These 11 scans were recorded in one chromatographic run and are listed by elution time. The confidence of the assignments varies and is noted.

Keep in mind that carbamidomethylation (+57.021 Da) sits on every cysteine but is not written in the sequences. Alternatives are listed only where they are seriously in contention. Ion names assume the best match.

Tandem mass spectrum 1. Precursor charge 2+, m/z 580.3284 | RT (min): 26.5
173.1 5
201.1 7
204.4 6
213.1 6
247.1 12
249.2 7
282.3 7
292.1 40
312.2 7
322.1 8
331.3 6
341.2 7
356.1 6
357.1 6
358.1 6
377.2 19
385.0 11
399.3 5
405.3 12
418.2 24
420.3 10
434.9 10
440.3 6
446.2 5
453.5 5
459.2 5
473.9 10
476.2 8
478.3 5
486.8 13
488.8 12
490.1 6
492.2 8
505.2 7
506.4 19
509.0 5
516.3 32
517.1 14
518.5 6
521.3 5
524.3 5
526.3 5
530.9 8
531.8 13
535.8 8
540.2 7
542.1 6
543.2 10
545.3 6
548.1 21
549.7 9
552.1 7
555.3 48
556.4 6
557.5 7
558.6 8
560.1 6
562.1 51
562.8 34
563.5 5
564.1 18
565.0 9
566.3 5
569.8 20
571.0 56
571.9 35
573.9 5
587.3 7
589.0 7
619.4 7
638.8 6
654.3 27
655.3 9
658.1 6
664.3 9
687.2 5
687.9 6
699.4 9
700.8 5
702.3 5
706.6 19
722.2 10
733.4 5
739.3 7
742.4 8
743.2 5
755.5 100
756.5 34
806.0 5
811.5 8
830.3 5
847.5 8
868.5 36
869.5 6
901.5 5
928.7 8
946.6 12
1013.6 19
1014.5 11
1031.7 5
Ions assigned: 331.3 (y(3)); 418.2 (y(4)); 555.3 (y(5)); 654.3 (y(6)); 755.5 (y(7)); 868.5 (y(8)); 434.9 (y(8)^2+); 516.3 (y(9)^2+); 292.1 (b(3)); 405.3 (b(4)); 506.4 (b(5)); 742.4 (b(7)); 1013.6 (b(10)); 587.3 (b(6)-H2O); 811.5 (b(8)-H2O); 377.2 (a(4)); 478.3 (a(5)); 571.0 (p-H2O^2+); 556.4 (y(5) iso1); 655.3 (y(6) iso1); 756.5 (y(7) iso1); 869.5 (y(8) iso1); 1014.5 (b(10) iso1)
What it could be:
1. GAYITVHSAIK (near certain)
Bond coverage: 8 of 10 | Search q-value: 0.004 | Measured neutral mass: 1158.642 Da | Stretches of unproven order: G1-A2, A9-I10

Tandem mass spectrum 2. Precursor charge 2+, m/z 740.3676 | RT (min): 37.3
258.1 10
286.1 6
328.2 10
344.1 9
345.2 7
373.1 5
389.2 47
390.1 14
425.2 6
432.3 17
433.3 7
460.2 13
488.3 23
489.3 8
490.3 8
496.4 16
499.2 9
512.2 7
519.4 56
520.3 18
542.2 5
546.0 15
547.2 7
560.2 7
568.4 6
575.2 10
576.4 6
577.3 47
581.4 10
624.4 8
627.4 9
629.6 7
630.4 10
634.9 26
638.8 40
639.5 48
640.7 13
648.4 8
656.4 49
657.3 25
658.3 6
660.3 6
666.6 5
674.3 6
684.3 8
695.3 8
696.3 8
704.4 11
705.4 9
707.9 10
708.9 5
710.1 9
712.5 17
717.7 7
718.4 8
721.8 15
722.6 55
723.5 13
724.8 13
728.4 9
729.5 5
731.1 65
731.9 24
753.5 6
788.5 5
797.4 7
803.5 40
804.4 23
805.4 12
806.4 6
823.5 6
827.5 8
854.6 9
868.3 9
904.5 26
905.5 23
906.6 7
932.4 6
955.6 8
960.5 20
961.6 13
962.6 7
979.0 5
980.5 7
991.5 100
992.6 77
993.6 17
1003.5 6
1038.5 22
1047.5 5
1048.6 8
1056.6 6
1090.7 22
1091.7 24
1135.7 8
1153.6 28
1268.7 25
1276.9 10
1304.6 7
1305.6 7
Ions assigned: 432.3 (y(4)); 519.4 (y(5)); 656.4 (y(6)); 803.5 (y(7)); 904.5 (y(8)); 991.5 (y(9)); 496.4 (y(9)^2+); 1090.7 (y(10)); 546.0 (y(10)^2+); 638.8 (y(11)^2+); 704.4 (y(12)^2+); 389.2 (b(3)); 488.3 (b(4)); 575.2 (b(5)); 823.5 (b(7)); 960.5 (b(8)); 1047.5 (b(9)); 1304.6 (b(12)); 328.2 (y(3)-NH3); 460.2 (a(4)); 648.4 (a(6)); 731.1 (p-H2O^2+); 390.1 (b(3) iso1); 433.3 (y(4) iso1); 489.3 (b(4) iso1); 520.3 (y(5) iso1); 657.3 (y(6) iso1); 804.4 (y(7) iso1); 961.6 (b(8) iso1); 992.6 (y(9) iso1); 1305.6 (b(12) iso1)
What it could be:
1. AMWVSTFHSSAVR with an M+1 precursor (near certain)
Bond coverage: 10 of 12 | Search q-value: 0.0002 | Measured neutral mass: 1478.721 Da (M+1 peak) | Stretches of unproven order: S10-V12

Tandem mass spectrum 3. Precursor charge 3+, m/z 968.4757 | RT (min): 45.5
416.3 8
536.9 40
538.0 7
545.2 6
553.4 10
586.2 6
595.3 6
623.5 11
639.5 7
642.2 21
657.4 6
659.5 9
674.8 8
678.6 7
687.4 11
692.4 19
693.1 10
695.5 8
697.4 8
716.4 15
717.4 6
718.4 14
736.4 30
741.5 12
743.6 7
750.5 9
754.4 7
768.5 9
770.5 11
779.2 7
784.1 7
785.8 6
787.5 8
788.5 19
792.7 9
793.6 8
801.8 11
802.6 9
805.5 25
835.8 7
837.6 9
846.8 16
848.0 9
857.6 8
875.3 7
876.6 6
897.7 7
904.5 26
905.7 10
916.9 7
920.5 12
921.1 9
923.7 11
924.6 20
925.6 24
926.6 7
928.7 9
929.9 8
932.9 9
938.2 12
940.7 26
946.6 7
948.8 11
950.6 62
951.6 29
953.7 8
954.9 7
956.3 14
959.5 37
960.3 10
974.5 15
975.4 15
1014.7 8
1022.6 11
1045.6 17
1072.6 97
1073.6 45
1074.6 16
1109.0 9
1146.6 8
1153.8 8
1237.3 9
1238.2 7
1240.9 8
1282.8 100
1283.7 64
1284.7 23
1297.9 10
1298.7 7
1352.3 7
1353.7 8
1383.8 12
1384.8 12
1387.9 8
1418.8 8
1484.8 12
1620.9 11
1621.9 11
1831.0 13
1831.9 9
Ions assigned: 416.3 (y(4)); 553.4 (y(5)); 716.4 (y(6)); 904.5 (y(8)); 1072.6 (y(10)); 536.9 (y(10)^2+); 1282.8 (y(12)); 1383.8 (y(13)); 692.4 (y(13)^2+); 1484.8 (y(14)); 835.8 (y(17)^2+); 1014.7 (y(21)^2+); 1109.0 (y(23)^2+); 1237.3 (y(26)^2+); 1352.3 (y(28)^2+); 1387.9 (y(29)^2+); 925.6 (y(29)^3+); 545.2 (b(5)); 687.4 (b(7)); 788.5 (b(8)); 875.3 (b(9)); 974.5 (b(10)); 1045.6 (b(11)); 1146.6 (b(12)); 1418.8 (b(16)); 1620.9 (b(18)); 1831.0 (b(20)); 717.4 (y(6) iso1); 905.7 (y(8) iso1); 1073.6 (y(10) iso1); 1283.7 (y(12) iso1); 1384.8 (y(13) iso1); 1621.9 (b(18) iso1); 1831.9 (b(20) iso1)
What it could be:
1. KADDDAATSVATSGGATTPIPAGMYHIGAR with an M+1 precursor (near certain)
Bond coverage: 19 of 29 | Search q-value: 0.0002 | Measured neutral mass: 2902.405 Da (M+1 peak) | Stretches of unproven order: G14-A16, P19-I20, P21-A22, G23-M24, I27-R30

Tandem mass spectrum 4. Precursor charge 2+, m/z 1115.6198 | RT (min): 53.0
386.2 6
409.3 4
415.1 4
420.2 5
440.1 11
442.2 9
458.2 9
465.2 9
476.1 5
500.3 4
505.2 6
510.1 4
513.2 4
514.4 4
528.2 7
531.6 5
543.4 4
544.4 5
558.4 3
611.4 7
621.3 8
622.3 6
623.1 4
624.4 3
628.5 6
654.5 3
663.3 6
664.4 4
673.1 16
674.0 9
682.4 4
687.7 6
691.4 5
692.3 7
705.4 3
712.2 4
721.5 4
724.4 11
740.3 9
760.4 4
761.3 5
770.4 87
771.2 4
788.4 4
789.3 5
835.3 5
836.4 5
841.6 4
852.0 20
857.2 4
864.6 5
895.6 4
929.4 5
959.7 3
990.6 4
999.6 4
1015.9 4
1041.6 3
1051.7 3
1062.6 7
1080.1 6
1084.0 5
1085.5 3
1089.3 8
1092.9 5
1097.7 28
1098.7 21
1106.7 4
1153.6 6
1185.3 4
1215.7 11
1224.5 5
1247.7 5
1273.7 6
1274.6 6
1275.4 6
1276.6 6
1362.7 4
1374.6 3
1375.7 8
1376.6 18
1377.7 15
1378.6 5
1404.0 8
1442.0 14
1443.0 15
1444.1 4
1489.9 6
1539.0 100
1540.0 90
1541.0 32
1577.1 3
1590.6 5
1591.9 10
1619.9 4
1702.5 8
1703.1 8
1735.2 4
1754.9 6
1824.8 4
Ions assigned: 386.2 (y(4)); 514.4 (y(5)); 611.4 (y(6)); 682.4 (y(7)); 673.1 (y(14)^2+); 1442.0 (y(15)); 1539.0 (y(16)); 852.0 (y(17)^2+); 528.2 (b(5)); 691.4 (b(6)); 788.4 (b(7)); 500.3 (a(5)); 663.3 (a(6)); 760.4 (a(7)); 770.4 (b(7)-H2O or y(16)^2+); 1443.0 (y(15) iso1); 1540.0 (y(16) iso1)
What it could be:
1. DGELLYPPPPVQVAAAPKPAAK with an M+1 precursor (near certain)
Bond coverage: 8 of 21 | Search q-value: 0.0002 | Measured neutral mass: 2229.225 Da (M+1 peak) | Stretches of unproven order: D1-L5, P9-A15, P19-K22

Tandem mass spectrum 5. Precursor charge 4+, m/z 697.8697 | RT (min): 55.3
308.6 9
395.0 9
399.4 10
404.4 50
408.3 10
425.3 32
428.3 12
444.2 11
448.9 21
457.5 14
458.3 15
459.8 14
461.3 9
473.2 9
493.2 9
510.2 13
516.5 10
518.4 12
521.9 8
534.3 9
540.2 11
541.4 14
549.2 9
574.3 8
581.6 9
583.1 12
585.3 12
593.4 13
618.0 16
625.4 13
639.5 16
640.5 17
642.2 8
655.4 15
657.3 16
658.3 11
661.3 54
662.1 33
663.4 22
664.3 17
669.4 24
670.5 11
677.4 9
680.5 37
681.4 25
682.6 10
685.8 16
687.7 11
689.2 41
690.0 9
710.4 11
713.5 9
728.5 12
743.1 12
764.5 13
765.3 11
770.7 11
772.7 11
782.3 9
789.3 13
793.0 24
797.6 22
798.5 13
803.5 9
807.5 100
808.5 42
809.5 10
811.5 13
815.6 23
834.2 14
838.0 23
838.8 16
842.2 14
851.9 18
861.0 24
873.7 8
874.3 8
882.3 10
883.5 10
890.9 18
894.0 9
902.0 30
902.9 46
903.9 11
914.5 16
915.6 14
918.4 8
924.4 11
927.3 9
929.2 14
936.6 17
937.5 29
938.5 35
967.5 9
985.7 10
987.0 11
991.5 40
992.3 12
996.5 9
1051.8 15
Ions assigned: 425.3 (y(3)); 540.2 (y(4)); 639.5 (y(5)); 710.4 (y(6)); 807.5 (y(7)); 404.4 (y(7)^2+); 936.6 (y(8)); 764.5 (y(13)^2+); 838.0 (y(14)^2+); 873.7 (y(15)^2+); 902.0 (y(16)^2+); 937.5 (y(17)^2+); 518.4 (b(4)); 728.5 (b(6)); 815.6 (b(7)); 914.5 (b(8)); 985.7 (b(9)); 743.1 (b(14)^2+); 861.0 (b(16)^2+); 991.5 (b(18)^2+); 661.3 (b(18)^3+); 408.3 (b(7)^2+ or y(3)-NH3); 808.5 (y(7) iso1)
What it could be:
1. TRLFPLSVAGAFHSVHMEPAVDHLR with an M+1 precursor (near certain)
Bond coverage: 16 of 24 | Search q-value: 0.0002 | Measured neutral mass: 2787.450 Da (M+1 peak) | Stretches of unproven order: T1-F4, P5-L6, H13-S14, V15-H16, H23-R25

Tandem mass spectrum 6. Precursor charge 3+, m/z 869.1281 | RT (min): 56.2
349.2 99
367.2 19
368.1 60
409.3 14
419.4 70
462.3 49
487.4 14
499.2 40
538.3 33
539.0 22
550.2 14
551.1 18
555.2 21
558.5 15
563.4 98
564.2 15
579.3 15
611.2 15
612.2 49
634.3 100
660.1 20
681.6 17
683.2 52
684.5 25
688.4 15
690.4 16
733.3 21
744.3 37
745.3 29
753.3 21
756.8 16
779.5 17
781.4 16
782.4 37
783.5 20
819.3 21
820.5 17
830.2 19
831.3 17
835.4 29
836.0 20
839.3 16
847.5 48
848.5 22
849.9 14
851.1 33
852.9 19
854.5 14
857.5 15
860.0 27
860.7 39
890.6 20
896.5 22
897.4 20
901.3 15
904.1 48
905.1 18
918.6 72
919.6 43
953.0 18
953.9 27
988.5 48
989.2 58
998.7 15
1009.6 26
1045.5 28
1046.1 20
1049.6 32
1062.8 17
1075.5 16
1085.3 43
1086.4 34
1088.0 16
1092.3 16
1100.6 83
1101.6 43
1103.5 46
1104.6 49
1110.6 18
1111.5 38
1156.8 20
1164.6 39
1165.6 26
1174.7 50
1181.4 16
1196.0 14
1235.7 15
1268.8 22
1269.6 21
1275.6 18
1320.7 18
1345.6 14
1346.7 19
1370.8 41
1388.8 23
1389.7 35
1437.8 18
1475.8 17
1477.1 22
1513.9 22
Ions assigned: 419.4 (y(3)); 690.4 (y(6)); 1100.6 (y(10)); 1268.8 (y(12)); 756.8 (y(14)^2+); 835.4 (y(15)^2+); 953.0 (y(17)^2+); 988.5 (y(18)^2+); 1045.5 (y(19)^2+); 1110.6 (y(20)^2+); 1174.7 (y(21)^2+); 901.3 (b(17)^2+); 367.2 (b(4)-H2O); 611.2 (b(6)-H2O); 781.4 (b(8)-H2O); 1075.5 (b(10)-NH3); 1101.6 (y(10) iso1); 1269.6 (y(12) iso1)
What it could be:
1. QAGQMIAVHRPFPAPAELGVDMIR with an M+1 precursor (near certain)
Bond coverage: 12 of 23 | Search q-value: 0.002 | Measured neutral mass: 2604.362 Da (M+1 peak) | Stretches of unproven order: Q1-G3, V8-H9, P11-F12, P13-A14, P15-E17, G19-D21, M22-R24

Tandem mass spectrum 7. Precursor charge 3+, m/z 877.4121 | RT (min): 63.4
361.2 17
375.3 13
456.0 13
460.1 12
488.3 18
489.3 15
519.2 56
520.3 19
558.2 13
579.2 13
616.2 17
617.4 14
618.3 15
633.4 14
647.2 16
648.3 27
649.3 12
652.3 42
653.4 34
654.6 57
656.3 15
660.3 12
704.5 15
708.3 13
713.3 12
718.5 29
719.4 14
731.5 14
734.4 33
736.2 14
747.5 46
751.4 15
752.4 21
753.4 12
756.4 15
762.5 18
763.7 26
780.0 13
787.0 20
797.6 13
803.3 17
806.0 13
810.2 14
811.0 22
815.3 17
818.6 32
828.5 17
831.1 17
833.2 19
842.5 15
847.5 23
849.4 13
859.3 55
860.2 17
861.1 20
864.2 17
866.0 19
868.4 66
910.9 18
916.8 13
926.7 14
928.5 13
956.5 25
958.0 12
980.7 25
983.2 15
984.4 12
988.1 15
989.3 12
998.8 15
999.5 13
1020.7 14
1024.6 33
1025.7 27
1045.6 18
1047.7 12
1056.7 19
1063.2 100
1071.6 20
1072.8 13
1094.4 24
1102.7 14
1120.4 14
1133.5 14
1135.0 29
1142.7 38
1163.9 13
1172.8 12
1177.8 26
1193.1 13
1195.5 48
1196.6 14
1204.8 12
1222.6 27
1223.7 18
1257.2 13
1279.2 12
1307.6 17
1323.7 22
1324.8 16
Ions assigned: 519.2 (y(4)); 648.3 (y(5)); 747.5 (y(6)); 1024.6 (y(9)); 1307.6 (y(12)); 654.6 (y(12)^2+); 718.5 (y(13)^2+); 1063.2 (y(20)^2+); 1193.1 (y(22)^2+); 1195.5 (b(12)); 1323.7 (b(13)); 1056.7 (b(21)^2+); 861.1 (y(16)^2+ or b(18)^2+); 520.3 (y(4) iso1); 649.3 (y(5) iso1); 1025.7 (y(9) iso1); 1196.6 (b(12) iso1); 1324.8 (b(13) iso1)
What it could be:
1. SASFIGAFEN[+0.9840]AVKPADGGYVEPSCR (very likely)
Bond coverage: 8 of 24 | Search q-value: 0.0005 | Measured neutral mass: 2629.214 Da | Stretches of unproven order: S1-S3, F4-I5, G6-V12, P14-D16, G17-Y19, P22-R25

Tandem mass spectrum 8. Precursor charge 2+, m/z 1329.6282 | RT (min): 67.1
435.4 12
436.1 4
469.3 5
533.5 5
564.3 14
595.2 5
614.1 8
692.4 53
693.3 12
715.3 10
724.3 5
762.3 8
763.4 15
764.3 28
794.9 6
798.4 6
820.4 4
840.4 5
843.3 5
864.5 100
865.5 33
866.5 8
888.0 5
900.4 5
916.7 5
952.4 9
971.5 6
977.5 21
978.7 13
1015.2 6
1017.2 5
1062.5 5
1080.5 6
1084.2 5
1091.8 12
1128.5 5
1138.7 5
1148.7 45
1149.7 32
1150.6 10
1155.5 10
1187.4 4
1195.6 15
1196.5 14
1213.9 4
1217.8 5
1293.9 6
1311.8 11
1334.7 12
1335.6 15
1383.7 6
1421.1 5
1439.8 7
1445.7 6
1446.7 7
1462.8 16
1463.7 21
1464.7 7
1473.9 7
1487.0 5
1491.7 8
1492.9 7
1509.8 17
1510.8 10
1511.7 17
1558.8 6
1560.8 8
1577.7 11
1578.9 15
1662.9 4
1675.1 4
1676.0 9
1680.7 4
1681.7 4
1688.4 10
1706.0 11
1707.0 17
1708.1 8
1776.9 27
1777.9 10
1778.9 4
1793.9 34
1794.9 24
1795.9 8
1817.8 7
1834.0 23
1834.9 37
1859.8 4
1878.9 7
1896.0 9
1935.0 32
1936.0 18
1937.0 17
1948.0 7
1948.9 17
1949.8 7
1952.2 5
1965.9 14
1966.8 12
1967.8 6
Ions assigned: 435.4 (y(3)); 564.3 (y(4)); 692.4 (y(6)); 763.4 (y(7)); 864.5 (y(8)); 977.5 (y(9)); 1091.8 (y(10)); 1148.7 (y(11)); 1334.7 (y(12)); 1462.8 (y(13)); 1577.7 (y(14)); 1706.0 (y(15)); 1776.9 (y(16)); 1834.0 (y(17)); 1935.0 (y(18)); 595.2 (b(5)); 952.4 (b(9)); 1080.5 (b(10)); 1195.6 (b(11)); 1509.8 (b(13)); 1680.7 (b(15)); 1793.9 (b(16)); 1965.9 (b(18)); 1445.7 (y(13)-NH3); 1560.8 (y(14)-NH3); 1062.5 (b(10)-H2O); 1491.7 (b(13)-H2O); 1948.0 (b(18)-H2O); 1948.9 (b(18)-NH3); 693.3 (y(6) iso1); 865.5 (y(8) iso1); 1149.7 (y(11) iso1); 1196.5 (b(11) iso1); 1492.9 (b(13)-H2O iso1); 1510.8 (b(13) iso1); 1681.7 (b(15) iso1); 1777.9 (y(16) iso1); 1794.9 (b(16) iso1); 1936.0 (y(18) iso1); 1949.8 (b(18)-NH3 iso1); 1966.8 (b(18) iso1)
What it could be:
1. YGCTLQTGAQDQWGNITAGAEFIR with an M+1 precursor (toss-up)
2. YGCTLQTGAQDQWGN[+0.9840]ITAGAEFIR (toss-up)
3. YGCTLQTGAQDQ[+0.9840]WGNITAGAEFIR (long shot)
Measured neutral mass: 2657.242 Da (M+1 peak)

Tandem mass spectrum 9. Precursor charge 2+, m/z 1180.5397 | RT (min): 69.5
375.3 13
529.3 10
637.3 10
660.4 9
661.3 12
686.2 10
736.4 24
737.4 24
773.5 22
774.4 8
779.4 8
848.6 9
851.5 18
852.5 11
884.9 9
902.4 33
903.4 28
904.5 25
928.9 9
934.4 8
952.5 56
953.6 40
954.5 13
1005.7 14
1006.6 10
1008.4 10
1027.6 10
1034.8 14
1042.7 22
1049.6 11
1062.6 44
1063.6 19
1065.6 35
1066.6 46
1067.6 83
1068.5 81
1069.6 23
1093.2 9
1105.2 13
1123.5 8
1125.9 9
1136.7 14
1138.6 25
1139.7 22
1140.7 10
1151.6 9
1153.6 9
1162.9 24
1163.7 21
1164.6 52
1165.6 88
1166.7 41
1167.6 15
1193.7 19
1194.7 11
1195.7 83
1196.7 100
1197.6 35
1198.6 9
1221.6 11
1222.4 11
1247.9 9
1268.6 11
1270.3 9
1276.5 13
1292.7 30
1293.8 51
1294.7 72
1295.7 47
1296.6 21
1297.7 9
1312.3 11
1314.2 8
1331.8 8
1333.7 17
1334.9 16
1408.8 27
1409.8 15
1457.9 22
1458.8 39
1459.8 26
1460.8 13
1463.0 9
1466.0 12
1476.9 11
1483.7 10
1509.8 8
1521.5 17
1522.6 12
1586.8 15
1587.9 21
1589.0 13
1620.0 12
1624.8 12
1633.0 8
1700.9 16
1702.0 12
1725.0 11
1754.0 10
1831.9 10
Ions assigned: 375.3 (y(3)); 637.3 (y(5)); 736.4 (y(6)); 851.5 (y(7)); 952.5 (y(8)); 1067.6 (y(9)); 1138.6 (y(10)); 1195.7 (y(11)); 1294.7 (y(12)); 1457.9 (y(13)); 1586.8 (y(14)); 529.3 (b(4)); 660.4 (b(5)); 773.5 (b(6)); 902.4 (b(7)); 1065.6 (b(8)); 1164.6 (b(9)); 1221.6 (b(10)); 1292.7 (b(11)); 1093.2 (b(19)^2+); 934.4 (y(8)-H2O); 1049.6 (y(9)-H2O); 1136.7 (a(9)); 774.4 (b(6) iso1); 852.5 (y(7) iso1); 953.6 (y(8) iso1); 1139.7 (y(10) iso1); 1295.7 (y(12) iso1)
What it could be:
1. FEHDMLEYVGAN[+0.9840]TDVFDSIR with an M+1 precursor (very likely)
Bond coverage: 14 of 19 | Measured neutral mass: 2359.065 Da (M+1 peak) | Stretches of unproven order: F1-D4, F16-D17, S18-I19

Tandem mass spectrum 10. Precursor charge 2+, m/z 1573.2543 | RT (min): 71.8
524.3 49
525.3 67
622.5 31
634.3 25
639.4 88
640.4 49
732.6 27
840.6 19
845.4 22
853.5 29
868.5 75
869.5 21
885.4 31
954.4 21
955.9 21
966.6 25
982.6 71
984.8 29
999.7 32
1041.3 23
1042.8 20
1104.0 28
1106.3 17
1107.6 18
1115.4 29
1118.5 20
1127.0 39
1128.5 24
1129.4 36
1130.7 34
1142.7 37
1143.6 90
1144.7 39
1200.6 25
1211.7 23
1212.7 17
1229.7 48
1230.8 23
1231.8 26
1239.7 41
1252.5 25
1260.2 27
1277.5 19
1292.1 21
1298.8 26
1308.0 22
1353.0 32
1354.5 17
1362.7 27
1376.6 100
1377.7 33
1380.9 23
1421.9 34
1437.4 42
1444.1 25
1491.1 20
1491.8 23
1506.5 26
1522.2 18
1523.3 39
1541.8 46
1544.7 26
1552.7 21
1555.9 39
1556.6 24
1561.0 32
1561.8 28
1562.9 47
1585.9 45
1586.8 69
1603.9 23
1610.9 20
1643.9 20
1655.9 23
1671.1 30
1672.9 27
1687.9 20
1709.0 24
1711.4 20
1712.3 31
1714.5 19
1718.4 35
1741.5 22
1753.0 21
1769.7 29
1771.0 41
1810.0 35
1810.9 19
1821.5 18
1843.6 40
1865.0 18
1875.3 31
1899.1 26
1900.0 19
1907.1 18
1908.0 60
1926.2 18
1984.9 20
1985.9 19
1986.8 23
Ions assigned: 524.3 (y(4)); 639.4 (y(5)); 885.4 (y(7)); 1128.5 (y(10)); 1229.7 (y(11)); 1376.6 (y(12)); 868.5 (b(8)); 982.6 (b(9)); 1239.7 (b(11)); 1655.9 (b(15)); 1211.7 (a(11)); 640.4 (y(5) iso1); 869.5 (b(8) iso1); 1230.8 (y(11) iso1); 1377.7 (y(12) iso1)
What it could be:
1. ILFGTQAHNCPPTFALFTSGVMDDSYVR with an M+1 precursor (near certain)
Bond coverage: 10 of 27 | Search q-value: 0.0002 | Measured neutral mass: 3144.494 Da (M+1 peak) | Stretches of unproven order: I1-H8, C10-P11, P12-A15, S19-V21, M22-D23, S25-R28

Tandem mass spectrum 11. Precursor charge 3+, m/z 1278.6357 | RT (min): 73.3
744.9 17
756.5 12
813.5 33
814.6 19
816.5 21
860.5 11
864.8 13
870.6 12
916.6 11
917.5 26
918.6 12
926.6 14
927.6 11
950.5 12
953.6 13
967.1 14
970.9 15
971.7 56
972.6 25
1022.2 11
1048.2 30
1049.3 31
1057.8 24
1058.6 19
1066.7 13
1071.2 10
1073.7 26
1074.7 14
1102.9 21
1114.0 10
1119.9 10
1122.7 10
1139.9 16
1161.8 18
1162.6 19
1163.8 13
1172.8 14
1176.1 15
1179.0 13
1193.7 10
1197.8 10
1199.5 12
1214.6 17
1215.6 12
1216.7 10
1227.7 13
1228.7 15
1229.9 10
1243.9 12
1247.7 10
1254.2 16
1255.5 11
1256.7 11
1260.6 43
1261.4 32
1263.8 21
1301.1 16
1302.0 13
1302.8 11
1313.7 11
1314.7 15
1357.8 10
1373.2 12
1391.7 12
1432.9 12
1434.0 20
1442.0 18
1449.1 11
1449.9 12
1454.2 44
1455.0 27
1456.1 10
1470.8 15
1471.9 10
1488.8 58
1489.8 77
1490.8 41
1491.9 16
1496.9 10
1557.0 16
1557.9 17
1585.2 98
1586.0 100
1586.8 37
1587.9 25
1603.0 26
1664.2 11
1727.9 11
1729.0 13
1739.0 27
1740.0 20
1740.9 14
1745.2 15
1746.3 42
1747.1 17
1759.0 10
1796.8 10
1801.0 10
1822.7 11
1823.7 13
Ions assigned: 950.5 (y(8)); 1162.6 (y(10)); 1489.8 (y(13)); 1603.0 (y(14)); 1759.0 (y(16)); 1727.9 (b(17)); 1066.7 (b(21)^2+); 1172.8 (b(23)^2+); 953.6 (b(9) or y(17)^2+); 1490.8 (y(13) iso1); 1729.0 (b(17) iso1)
What it could be:
1. AALNHGFEIAETDSSALVTFGVIPTEPN[+0.9840]TGFGYLHR with an M+1 precursor (long shot)
2. AALN[+0.9840]HGFEIAETDSSALVTFGVIPTEPNTGFGYLHR with an M+1 precursor (long shot)
3. AALNHGFEIAETDSSALVTFGVIPTEPNTGFGYLHR with an M+2 precursor (long shot)
Measured neutral mass: 3832.885 Da (M+1 peak)

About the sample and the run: The biological source of the sample is Cutibacterium granulosum DSM 20700. Digestion of the proteins employed trypsin. For these measurements the instrument was Orbitrap Fusion Lumos and fragmentation was done by CID. Fragment tolerance: 0.5 m/z.